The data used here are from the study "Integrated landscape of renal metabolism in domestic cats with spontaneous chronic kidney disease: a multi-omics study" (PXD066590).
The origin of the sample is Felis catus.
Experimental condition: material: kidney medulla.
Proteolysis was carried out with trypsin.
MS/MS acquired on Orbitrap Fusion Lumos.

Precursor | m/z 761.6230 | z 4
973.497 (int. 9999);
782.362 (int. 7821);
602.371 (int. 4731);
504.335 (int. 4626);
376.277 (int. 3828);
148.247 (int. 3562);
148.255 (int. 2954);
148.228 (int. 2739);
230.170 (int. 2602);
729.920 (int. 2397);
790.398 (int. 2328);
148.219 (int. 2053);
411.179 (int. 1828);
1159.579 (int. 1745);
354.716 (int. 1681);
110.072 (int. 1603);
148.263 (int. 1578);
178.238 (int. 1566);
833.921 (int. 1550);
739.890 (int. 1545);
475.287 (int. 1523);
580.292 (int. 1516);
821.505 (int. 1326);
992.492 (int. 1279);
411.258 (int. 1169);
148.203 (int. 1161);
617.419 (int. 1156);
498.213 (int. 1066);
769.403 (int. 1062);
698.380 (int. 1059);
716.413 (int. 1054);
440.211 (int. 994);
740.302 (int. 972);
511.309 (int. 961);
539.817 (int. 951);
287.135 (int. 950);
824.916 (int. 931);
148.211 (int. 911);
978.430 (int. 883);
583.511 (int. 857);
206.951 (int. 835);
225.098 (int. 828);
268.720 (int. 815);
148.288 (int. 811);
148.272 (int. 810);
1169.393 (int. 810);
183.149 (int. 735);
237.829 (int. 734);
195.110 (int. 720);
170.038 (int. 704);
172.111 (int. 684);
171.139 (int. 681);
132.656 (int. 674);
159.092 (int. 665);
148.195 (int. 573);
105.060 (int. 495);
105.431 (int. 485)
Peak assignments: y1 +K[+229.1629] (376.28), y3 +PE (602.37), y4 +N (716.41), y6 +PC[+57.0215] (973.50), y7 +W (1159.58), y7++ (580.29), y11++ (790.40), b3 +C[+57.0215]LH (411.18), b4 +S (498.21), b7 +VGQ (782.36), b8++ +P (440.21), b9 +L (992.49), internal HS (225.10), internal TGQ (287.14), imm(H) (110.07), imm(W) (159.09), tag ion (230.17)
Rank 1: C[+57.0215]LHSVGQPLTGQGEPVSHWPC[+57.0215]NPEK[+229.1629] [fairly confident]
PTMs: carbamidomethylation on C1, carbamidomethylation on C21 and a TMT 6/10/11-plex tag on K25; Formula: C129[13C]4H204N37[15N]O40S2; Precursor error: -0.5 ppm; Matched intensity: 46%; Source protein: phosphoenolpyruvate carboxykinase (GTP) (PCK2, A0ABI7ZXR9); Organism: Felis catus; Measured neutral mass: 3042.463 Da